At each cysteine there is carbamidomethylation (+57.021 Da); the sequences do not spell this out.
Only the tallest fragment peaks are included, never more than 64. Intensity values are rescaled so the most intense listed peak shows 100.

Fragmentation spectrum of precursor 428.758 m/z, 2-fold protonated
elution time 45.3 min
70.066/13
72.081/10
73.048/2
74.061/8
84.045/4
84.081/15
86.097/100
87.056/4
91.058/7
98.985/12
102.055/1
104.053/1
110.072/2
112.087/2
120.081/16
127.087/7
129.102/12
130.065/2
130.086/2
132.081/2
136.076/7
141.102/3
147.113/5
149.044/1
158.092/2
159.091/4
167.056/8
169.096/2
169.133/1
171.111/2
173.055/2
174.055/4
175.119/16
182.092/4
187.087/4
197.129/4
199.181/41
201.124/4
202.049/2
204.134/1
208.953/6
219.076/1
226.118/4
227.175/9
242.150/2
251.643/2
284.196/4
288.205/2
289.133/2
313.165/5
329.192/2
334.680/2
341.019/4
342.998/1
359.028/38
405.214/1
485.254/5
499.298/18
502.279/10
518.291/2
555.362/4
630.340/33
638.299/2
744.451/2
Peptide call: LIGAPVMR
Match probability: 65%
Also possible: other 35%
Peak labels: 175.119 y1; 502.279 y4; 251.643 y4++; 630.340 y6; 227.175 b2; 284.196 b3; 158.092 y1-NH3; 289.133 y2-NH3; 485.254 y4-NH3; 199.181 a2; 141.102 int(AP-CO); 169.096 int(AP); 169.133 int(PV-CO); 171.111 int(IG); 197.129 int(PV); 226.118 int(GAP); 242.150 int(IGA); 70.066 P immonium; 72.081 V immonium; 86.097 L/I immonium; 104.053 M immonium; 112.087 R-NH3 immonium

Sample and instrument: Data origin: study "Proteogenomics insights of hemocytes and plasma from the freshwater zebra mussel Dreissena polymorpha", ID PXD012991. The sample material stems from Dreissena polymorpha. Proteolysis was carried out with trypsin. The instrument used was Q Exactive.